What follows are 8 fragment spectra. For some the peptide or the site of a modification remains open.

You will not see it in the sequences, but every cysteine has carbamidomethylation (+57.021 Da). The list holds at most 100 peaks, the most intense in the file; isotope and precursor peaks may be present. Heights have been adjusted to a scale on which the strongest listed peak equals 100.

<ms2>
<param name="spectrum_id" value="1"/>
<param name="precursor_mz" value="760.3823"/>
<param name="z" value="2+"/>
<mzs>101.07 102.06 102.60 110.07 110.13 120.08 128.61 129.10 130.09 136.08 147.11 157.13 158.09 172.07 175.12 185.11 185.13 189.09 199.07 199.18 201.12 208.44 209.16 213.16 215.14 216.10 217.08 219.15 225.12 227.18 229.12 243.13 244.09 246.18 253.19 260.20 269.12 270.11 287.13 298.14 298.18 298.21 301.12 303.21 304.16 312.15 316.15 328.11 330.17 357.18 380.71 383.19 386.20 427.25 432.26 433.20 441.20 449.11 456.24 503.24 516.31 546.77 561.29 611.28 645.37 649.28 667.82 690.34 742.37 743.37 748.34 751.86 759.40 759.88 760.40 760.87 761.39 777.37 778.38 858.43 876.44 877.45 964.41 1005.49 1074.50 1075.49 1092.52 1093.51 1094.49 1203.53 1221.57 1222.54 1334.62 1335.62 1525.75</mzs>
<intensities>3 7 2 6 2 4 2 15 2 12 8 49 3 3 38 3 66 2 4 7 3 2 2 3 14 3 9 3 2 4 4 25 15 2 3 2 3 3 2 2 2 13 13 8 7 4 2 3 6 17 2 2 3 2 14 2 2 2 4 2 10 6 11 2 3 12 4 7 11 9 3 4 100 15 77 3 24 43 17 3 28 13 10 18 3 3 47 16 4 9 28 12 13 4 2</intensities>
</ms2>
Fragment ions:
m/z 147.11: y1
m/z 303.21: y2
m/z 432.26: y3
m/z 561.29: y4
m/z 690.34: y5
m/z 777.37: y6
m/z 876.44: y7
m/z 1005.49: y8
m/z 503.24: y8++
m/z 1092.52: y9
m/z 546.77: y9++
m/z 1221.57: y10
m/z 611.28: y10++
m/z 1334.62: y11
m/z 667.82: y11++
m/z 185.13: b2
m/z 298.21: b3
m/z 427.25: b4
m/z 129.10: y1-H2O
m/z 130.09: y1-NH3
m/z 858.43: y7-H2O
m/z 1074.50: y9-H2O
m/z 1075.49: y9-NH3
m/z 1203.53: y10-H2O
m/z 157.13: a2
m/z 189.09: internal ES-CO
m/z 199.07: internal ES-H2O
m/z 199.18: internal LL-CO
m/z 201.12: internal EV-CO
m/z 215.14: internal LE-CO
m/z 217.08: internal ES
m/z 225.12: internal LE-H2O
m/z 227.18: internal LL
m/z 229.12: internal EV
m/z 243.13: internal LE
m/z 298.14: internal SEV-H2O
m/z 312.15: internal LES-H2O
m/z 316.15: internal SEV
m/z 330.17: internal LES
m/z 102.06: Imm-E
m/z 778.38: y6 M+1
m/z 877.45: y7 M+1
m/z 1093.51: y9 M+1
m/z 1335.62: y11 M+1
ID: ALLESEVSEEERK picked at isotope +1
ID confidence: 0.99

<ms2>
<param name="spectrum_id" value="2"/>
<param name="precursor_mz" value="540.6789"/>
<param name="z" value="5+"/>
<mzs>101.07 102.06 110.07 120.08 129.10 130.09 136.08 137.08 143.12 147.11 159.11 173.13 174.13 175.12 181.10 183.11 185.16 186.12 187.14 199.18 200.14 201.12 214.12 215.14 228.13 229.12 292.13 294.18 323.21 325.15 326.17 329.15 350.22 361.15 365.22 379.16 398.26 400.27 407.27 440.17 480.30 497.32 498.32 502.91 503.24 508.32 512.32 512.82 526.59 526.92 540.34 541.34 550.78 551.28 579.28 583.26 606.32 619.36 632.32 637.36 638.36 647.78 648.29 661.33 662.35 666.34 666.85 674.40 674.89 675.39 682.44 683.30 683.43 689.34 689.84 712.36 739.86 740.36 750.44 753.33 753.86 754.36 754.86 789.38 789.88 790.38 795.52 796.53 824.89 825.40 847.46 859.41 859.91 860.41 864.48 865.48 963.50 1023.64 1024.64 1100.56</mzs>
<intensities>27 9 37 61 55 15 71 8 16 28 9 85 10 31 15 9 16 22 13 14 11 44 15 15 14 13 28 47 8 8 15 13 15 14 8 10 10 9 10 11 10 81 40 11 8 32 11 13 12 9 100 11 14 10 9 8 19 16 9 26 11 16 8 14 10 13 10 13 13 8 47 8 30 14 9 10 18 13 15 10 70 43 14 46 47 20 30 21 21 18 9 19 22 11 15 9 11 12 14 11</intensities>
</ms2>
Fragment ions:
m/z 147.11: y1
m/z 294.18: y2
m/z 407.27: y3
m/z 508.32: y4
m/z 637.36: y5
m/z 750.44: y6
m/z 864.48: y7
m/z 350.22: b3
m/z 963.50: b8
m/z 1100.56: b9
m/z 550.78: b9++
m/z 632.32: b10++
m/z 689.34: b12++
m/z 753.86: b13++
m/z 502.91: b13+++
m/z 789.38: b14++
m/z 526.59: b14+++
m/z 824.89: b15++
m/z 579.28: b16+++
m/z 129.10: y1-H2O
m/z 130.09: y1-NH3
m/z 847.46: y7-NH3
m/z 859.41: b16-H2O++
m/z 185.16: a2
m/z 329.15: internal GEAA
m/z 102.06: Imm-E
m/z 110.07: Imm-H
m/z 120.08: Imm-F
m/z 136.08: Imm-Y
m/z 137.08: Imm-Y M+1
m/z 503.24: b13+++ M+1
m/z 526.92: b14+++ M+1
m/z 551.28: b9++ M+1
m/z 638.36: y5 M+1
m/z 689.84: b12++ M+1
m/z 754.36: b13++ M+1
m/z 754.86: b13++ M+2
m/z 789.88: b14++ M+1
m/z 790.38: b14++ M+2
m/z 859.91: b16-H2O++ M+1
m/z 860.41: b16-H2O++ M+2
m/z 865.48: y7 M+1
ID: VLHIDRNDHYGGEAASVNLETLFK picked at isotope +1
ID confidence: 0.99

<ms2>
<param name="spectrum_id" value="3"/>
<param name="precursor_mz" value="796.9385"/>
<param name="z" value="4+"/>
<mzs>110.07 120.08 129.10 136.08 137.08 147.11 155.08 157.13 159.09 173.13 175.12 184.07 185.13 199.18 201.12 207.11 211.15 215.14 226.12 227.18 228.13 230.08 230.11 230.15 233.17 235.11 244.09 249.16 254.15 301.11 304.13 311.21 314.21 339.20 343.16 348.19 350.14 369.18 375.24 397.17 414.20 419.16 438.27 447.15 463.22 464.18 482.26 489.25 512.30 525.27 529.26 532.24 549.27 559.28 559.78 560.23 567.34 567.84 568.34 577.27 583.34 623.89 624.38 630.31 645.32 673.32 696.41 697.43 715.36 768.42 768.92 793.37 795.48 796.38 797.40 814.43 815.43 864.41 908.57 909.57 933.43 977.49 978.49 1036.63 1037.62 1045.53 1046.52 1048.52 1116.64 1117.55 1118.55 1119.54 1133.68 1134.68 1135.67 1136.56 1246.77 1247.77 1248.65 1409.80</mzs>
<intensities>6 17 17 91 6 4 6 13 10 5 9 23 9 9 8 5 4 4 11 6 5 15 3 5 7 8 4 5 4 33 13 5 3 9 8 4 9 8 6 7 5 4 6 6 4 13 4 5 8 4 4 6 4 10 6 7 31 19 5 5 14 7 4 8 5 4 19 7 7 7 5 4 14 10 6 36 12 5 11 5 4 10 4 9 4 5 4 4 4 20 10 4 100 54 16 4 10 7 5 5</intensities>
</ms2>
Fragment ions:
m/z 175.12: y1
m/z 375.24: y3
m/z 512.30: y4
m/z 583.34: y5
m/z 696.41: y6
m/z 908.57: y8
m/z 1036.63: y10
m/z 1133.68: y11
m/z 567.34: y11++
m/z 1246.77: y12
m/z 623.89: y12++
m/z 185.13: b2
m/z 715.36: b7
m/z 814.43: b8
m/z 977.49: b9
m/z 489.25: b9++
m/z 1048.52: b10
m/z 1248.65: b12
m/z 1116.64: y11-NH3
m/z 1117.55: b11-H2O
m/z 559.28: b11-H2O++
m/z 157.13: a2
m/z 155.08: internal PG
m/z 173.13: internal SL-CO
m/z 199.18: internal LL-CO
m/z 201.12: internal SL
m/z 207.11: internal YA-CO
m/z 211.15: internal LP
m/z 215.14: internal IT
m/z 226.12: internal PGA
m/z 227.18: internal LL
m/z 228.13: internal LN
m/z 230.08: internal ND
m/z 230.15: internal TK
m/z 235.11: internal YA
m/z 301.11: internal NDA
m/z 314.21: internal SLL
m/z 339.20: internal LPGA
m/z 343.16: internal LND
m/z 348.19: internal AYL
m/z 350.14: internal DAY
m/z 414.20: internal LNDA
m/z 438.27: internal PGALV
m/z 463.22: internal DAYL
m/z 464.18: internal NDAY
m/z 110.07: Imm-H
m/z 136.08: Imm-Y
m/z 137.08: Imm-Y M+1
m/z 559.78: b11-H2O++ M+1
m/z 567.84: y11++ M+1
m/z 568.34: y11++ M+2
m/z 624.38: y12++ M+1
m/z 815.43: b8 M+1
m/z 978.49: b9 M+1
m/z 1118.55: b11-H2O M+1
m/z 1134.68: y11 M+1
m/z 1247.77: y12 M+1
ID: AITKGEDVYASLLLNDAYLPGALVLAHSLR picked at isotope +1
ID confidence: 0.65
Not ruled out: AITKGEDVYASLLLN(deam)DAYLPGALVLAHSLR (0.35)

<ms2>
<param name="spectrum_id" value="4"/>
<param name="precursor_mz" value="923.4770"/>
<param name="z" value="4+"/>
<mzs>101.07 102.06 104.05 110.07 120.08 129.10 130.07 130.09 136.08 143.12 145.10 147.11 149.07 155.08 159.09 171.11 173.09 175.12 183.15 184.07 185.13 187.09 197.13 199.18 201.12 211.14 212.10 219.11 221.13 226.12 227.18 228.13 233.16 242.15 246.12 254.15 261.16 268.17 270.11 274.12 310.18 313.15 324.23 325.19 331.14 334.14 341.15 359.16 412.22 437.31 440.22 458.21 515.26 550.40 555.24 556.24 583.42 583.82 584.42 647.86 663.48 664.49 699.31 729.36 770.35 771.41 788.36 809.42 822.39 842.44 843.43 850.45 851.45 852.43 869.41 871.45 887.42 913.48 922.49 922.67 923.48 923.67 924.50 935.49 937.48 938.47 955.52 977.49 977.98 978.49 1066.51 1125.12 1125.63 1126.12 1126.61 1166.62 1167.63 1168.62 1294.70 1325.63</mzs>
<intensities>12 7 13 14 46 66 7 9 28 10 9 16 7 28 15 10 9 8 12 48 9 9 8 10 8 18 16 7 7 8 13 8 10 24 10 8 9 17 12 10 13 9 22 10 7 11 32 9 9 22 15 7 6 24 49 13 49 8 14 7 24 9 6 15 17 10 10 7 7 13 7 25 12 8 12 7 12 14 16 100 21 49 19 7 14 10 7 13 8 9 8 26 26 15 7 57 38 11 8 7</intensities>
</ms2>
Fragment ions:
m/z 147.11: y1
m/z 310.18: y2
m/z 729.36: y6
m/z 842.44: y7
m/z 913.48: y8
m/z 1166.62: y11
m/z 583.82: y11++
m/z 647.86: y12++
m/z 1125.12: y21++
m/z 274.12: b2
m/z 331.14: b3
m/z 788.36: b8
m/z 887.42: b9
m/z 129.10: y1-H2O
m/z 130.09: y1-NH3
m/z 699.31: b7-H2O
m/z 770.35: b8-H2O
m/z 246.12: a2
m/z 212.10: internal PGG
m/z 228.13: internal GVA
m/z 242.15: internal AAV
m/z 254.15: internal VPG
m/z 268.17: internal AVP
m/z 270.11: internal DPG
m/z 325.19: internal AVPG
m/z 334.14: internal FDA
m/z 341.15: internal PGGE
m/z 440.22: internal PGGEV
m/z 555.24: internal PGGEVD
m/z 101.07: Imm-Q
m/z 102.06: Imm-E
m/z 120.08: Imm-F
m/z 136.08: Imm-Y
m/z 159.09: Imm-W
m/z 556.24: internal PGGEVD M+1
m/z 1125.63: y21++ M+1
m/z 1126.12: y21++ M+2
m/z 1167.63: y11 M+1
m/z 1168.62: y11 M+2
ID: SWGVDTAAVPGGEVDPGLLQFDALKPGVAITNFGYK picked at isotope +1
ID confidence: 0.85
Not ruled out: anything else (0.15)

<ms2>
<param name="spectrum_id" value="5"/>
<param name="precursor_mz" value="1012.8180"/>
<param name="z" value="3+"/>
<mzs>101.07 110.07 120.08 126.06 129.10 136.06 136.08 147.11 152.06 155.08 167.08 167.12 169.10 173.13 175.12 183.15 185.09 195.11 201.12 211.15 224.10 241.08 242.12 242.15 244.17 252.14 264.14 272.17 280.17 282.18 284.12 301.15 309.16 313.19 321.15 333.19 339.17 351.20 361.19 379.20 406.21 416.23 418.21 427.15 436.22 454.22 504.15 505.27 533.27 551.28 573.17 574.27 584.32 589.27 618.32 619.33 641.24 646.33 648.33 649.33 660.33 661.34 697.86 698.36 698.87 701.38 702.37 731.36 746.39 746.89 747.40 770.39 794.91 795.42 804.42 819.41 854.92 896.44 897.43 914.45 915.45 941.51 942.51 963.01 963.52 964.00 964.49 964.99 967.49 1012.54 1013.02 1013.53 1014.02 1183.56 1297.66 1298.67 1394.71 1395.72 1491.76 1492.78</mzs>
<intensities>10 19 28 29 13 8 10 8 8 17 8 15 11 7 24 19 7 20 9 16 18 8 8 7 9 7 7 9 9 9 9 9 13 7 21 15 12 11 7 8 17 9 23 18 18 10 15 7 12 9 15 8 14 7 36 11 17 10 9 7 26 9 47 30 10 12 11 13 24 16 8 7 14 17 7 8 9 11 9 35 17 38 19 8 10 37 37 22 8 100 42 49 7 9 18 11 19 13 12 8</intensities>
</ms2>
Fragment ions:
m/z 175.12: y1
m/z 333.19: y3
m/z 660.33: y6
m/z 731.36: y7
m/z 941.51: y9
m/z 1297.66: y13
m/z 1394.71: y14
m/z 697.86: y14++
m/z 1491.76: y15
m/z 746.39: y15++
m/z 794.91: y16++
m/z 964.00: y20++
m/z 504.15: b5-NH3
m/z 914.45: b10-H3PO4
m/z 101.07: a1
m/z 224.10: internal PGS-H2O
m/z 242.12: internal PGS
m/z 252.14: internal GPP
m/z 282.18: internal APL
m/z 339.17: internal PPSG
m/z 436.22: internal PPPSG
m/z 533.27: internal PPPSGP
m/z 120.08: Imm-F
m/z 661.34: y6 M+1
m/z 698.36: y14++ M+1
m/z 698.87: y14++ M+2
m/z 746.89: y15++ M+1
m/z 747.40: y15++ M+2
m/z 795.42: y16++ M+1
m/z 915.45: b10-H3PO4 M+1
m/z 942.51: y9 M+1
m/z 964.49: y20++ M+1
m/z 964.99: y20++ M+2
m/z 1298.67: y13 M+1
m/z 1395.72: y14 M+1
m/z 1492.78: y15 M+1
ID: QGT(ph)PGSVTGFPPPSGPPPPGMAPLAPTEGTR picked at isotope +1
ID confidence: 0.80
Not ruled out: QGTPGS(ph)VTGFPPPSGPPPPGMAPLAPTEGTR picked at isotope +1 (0.05); anything else (0.15)

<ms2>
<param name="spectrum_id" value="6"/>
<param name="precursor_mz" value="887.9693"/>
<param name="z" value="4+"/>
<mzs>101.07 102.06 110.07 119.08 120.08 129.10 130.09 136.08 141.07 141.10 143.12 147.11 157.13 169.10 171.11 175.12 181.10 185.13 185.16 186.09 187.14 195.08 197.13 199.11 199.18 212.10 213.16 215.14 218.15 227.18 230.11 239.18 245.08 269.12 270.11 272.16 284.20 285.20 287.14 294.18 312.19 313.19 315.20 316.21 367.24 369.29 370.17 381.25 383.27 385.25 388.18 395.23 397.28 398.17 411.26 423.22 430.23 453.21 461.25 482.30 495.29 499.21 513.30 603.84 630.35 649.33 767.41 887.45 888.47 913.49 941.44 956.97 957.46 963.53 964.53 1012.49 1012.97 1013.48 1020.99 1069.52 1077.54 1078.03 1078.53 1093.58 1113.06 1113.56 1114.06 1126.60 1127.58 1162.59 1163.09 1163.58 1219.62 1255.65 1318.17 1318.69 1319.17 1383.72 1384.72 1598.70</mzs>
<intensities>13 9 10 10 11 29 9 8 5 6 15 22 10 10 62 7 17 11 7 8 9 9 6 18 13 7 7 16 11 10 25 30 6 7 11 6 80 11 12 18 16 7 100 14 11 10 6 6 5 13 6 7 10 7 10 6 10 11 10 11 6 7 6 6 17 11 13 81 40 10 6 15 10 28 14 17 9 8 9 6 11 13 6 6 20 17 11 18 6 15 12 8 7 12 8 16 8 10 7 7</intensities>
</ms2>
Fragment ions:
m/z 147.11: y1
m/z 218.15: y2
m/z 315.20: y3
m/z 430.23: y4
m/z 272.16: y5++
m/z 630.35: y6
m/z 767.41: y7
m/z 963.53: y9
m/z 1126.60: y10
m/z 1255.65: y11
m/z 1383.72: y12
m/z 956.97: y17++
m/z 1020.99: y18++
m/z 1077.54: y19++
m/z 1113.06: y20++
m/z 1162.59: y21++
m/z 171.11: b2
m/z 284.20: b3
m/z 397.28: b4
m/z 913.49: b9
m/z 129.10: y1-H2O
m/z 130.09: y1-NH3
m/z 1012.49: y18-NH3++
m/z 1093.58: b11-H2O
m/z 143.12: a2
m/z 369.29: a4
m/z 141.10: internal PA-CO
m/z 157.13: internal AI-CO
m/z 169.10: internal PA
m/z 181.10: internal PT-H2O
m/z 185.13: internal AI
m/z 185.16: internal IV-CO
m/z 186.09: internal QG
m/z 187.14: internal IT-CO
m/z 197.13: internal PV
m/z 199.11: internal PT
m/z 199.18: internal II-CO
m/z 212.10: internal TQ-H2O
m/z 213.16: internal IV
m/z 215.14: internal IT
m/z 227.18: internal II
m/z 230.11: internal TQ
m/z 245.08: internal ED
m/z 269.12: internal TQG-H2O
m/z 287.14: internal TQG
m/z 294.18: internal PTI-H2O
m/z 312.19: internal PTI
m/z 313.19: internal AIQ
m/z 385.25: internal TIVA
m/z 388.18: internal TQGT
m/z 411.26: internal PTIV
m/z 453.21: internal HSID
m/z 649.33: internal PVHSID
m/z 101.07: Imm-Q
m/z 102.06: Imm-E
m/z 110.07: Imm-H
m/z 136.08: Imm-Y
m/z 285.20: b3 M+1
m/z 316.21: y3 M+1
m/z 964.53: y9 M+1
m/z 1078.03: y19++ M+1
m/z 1078.53: y19++ M+2
m/z 1113.56: y20++ M+1
m/z 1114.06: y20++ M+2
m/z 1163.09: y21++ M+1
m/z 1384.72: y12 M+1
ID: VAIITQGTEPTIVAIQGEDEVKEYPVHSIDPAK picked at isotope +1
ID confidence: 0.99

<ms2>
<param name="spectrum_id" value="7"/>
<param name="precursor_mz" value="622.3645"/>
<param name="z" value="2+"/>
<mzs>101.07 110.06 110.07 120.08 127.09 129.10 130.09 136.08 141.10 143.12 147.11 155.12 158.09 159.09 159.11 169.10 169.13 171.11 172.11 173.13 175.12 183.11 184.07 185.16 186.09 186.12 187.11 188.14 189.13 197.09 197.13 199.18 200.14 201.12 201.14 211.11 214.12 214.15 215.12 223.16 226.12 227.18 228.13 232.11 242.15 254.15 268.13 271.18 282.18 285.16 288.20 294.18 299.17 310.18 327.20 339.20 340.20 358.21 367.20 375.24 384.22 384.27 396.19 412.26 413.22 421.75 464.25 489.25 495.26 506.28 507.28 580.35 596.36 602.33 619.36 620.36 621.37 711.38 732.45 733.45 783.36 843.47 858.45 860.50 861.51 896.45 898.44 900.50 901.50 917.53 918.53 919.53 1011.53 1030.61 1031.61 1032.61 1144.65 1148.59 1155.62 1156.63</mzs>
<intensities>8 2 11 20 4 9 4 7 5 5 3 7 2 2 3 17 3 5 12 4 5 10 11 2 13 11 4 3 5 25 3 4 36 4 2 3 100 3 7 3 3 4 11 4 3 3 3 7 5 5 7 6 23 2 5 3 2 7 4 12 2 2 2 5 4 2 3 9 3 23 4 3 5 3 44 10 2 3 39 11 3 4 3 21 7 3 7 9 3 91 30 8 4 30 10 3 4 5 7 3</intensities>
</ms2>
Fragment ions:
m/z 189.13: y1
m/z 288.20: y2
m/z 375.24: y3
m/z 506.28: y4
m/z 619.36: y5
m/z 732.45: y6
m/z 860.50: y7
m/z 917.53: y8
m/z 1030.61: y9
m/z 1144.65: y10
m/z 214.12: b2
m/z 327.20: b3
m/z 384.22: b4
m/z 172.11: y1-NH3
m/z 271.18: y2-NH3
m/z 358.21: y3-NH3
m/z 489.25: y4-NH3
m/z 602.33: y5-NH3
m/z 843.47: y7-NH3
m/z 421.75: y7-H2O++
m/z 900.50: y8-NH3
m/z 197.09: b2-NH3
m/z 367.20: b4-NH3
m/z 495.26: b5-NH3
m/z 186.12: a2
m/z 143.12: internal IG-CO
m/z 158.09: internal GQ-CO
m/z 159.11: internal SV-CO
m/z 169.10: internal SV-H2O
m/z 171.11: internal IG
m/z 186.09: internal GQ
m/z 187.11: internal SV
m/z 199.18: internal II-CO
m/z 200.14: internal NI-CO
m/z 214.15: internal QI-CO
m/z 227.18: internal II
m/z 228.13: internal NI
m/z 242.15: internal QI
m/z 285.16: internal NIG
m/z 299.17: internal IGQ
m/z 412.26: internal IGQI
m/z 413.22: internal NIGQ
m/z 101.07: Imm-Q
m/z 201.14: internal NI-CO M+1
m/z 215.12: b2 M+1
m/z 507.28: y4 M+1
m/z 620.36: y5 M+1
m/z 621.37: y5 M+2
m/z 733.45: y6 M+1
m/z 861.51: y7 M+1
m/z 901.50: y8-NH3 M+1
m/z 918.53: y8 M+1
m/z 919.53: y8 M+2
m/z 1031.61: y9 M+1
m/z 1032.61: y9 M+2
ID: VNIGQIIMSVR(me)
ID confidence: 0.90

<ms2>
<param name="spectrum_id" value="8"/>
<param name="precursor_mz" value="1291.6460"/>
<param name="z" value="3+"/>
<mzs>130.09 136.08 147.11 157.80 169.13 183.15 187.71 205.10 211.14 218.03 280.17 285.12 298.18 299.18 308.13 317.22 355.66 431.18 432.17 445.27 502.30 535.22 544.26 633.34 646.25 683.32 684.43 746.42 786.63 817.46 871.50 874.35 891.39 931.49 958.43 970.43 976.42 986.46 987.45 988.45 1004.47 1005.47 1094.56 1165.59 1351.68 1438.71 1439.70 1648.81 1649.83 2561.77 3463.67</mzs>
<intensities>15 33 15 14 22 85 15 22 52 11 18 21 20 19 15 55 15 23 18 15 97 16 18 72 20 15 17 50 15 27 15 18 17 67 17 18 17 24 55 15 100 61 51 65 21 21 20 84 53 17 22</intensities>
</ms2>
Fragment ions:
m/z 147.11: y1
m/z 317.22: y3
m/z 445.27: y5
m/z 502.30: y6
m/z 633.34: y7
m/z 746.42: y8
m/z 817.46: y9
m/z 931.49: y10
m/z 1094.56: y11
m/z 1165.59: y12
m/z 1351.68: y13
m/z 1438.71: y14
m/z 535.22: b5
m/z 891.39: b8
m/z 1004.47: b9
m/z 130.09: y1-NH3
m/z 646.25: b6-H2O
m/z 874.35: b8-NH3
m/z 986.46: b9-H2O
m/z 987.45: b9-NH3
m/z 205.10: a2
m/z 183.15: internal LP-CO
m/z 211.14: internal LP
m/z 298.18: internal PIS
m/z 432.17: internal SNTE
m/z 136.08: Imm-Y
m/z 988.45: b9-NH3 M+1
m/z 1005.47: b9 M+1
m/z 1439.70: y14 M+1
ID: TMSNTELNLPVSSASYGSASILPISWAYNALMGGAGLK picked at isotope +1
ID confidence: 0.90

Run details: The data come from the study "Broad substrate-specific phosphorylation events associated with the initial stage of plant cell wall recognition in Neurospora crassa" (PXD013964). The sample analysed here came from Neurospora crassa. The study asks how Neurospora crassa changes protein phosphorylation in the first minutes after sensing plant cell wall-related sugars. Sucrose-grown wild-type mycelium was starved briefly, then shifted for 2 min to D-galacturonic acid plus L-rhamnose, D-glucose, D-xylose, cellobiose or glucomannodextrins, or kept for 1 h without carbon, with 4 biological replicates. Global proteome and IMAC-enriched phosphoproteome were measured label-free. For digestion, trypsin was used. Measurements were performed with Q Exactive as the instrument.